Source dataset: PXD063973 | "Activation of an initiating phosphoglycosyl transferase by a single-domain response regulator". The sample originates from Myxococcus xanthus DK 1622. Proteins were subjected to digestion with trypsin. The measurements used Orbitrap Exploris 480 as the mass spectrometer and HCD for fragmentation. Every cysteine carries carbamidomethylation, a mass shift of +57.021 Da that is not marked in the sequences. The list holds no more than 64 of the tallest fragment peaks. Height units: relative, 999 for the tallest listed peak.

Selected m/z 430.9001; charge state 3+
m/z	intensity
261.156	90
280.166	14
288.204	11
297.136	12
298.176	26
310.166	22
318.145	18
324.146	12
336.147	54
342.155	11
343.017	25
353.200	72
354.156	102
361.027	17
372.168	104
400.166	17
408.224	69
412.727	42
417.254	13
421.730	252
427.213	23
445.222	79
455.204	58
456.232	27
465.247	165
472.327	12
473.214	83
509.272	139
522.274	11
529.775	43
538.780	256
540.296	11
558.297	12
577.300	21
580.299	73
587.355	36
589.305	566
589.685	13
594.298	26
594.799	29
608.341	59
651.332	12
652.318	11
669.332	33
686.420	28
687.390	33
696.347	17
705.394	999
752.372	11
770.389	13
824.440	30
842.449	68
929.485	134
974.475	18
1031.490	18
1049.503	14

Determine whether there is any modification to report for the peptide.
No modification to report.

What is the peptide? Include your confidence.
ITFSHPVTFGGK [99%]

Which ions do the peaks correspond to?
705.394,y7
589.305,y11++
538.780,y10++
421.730,y8++
465.247,y9++
509.272,y5
929.485,y9
372.168,int. FSH
354.156,int. FSH-H2O
261.156,y3
473.214,int. TFSH
580.299,y11-H2O++
353.200,y7++
408.224,y4
842.449,y8
608.341,y6
529.775,y10-H2O++
412.727,y8-H2O++
687.390,y7-H2O
824.440,y8-H2O
298.176,int. PVT
280.166,int. PVT-H2O

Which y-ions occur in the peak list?
y3, y4, y5, y6, y7, y8, y9, y10 and y11.

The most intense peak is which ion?
The peak at m/z 705.394 is y7: the last 7 residues (PVTFGGK), charge 1+.

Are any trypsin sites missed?
Count: 0.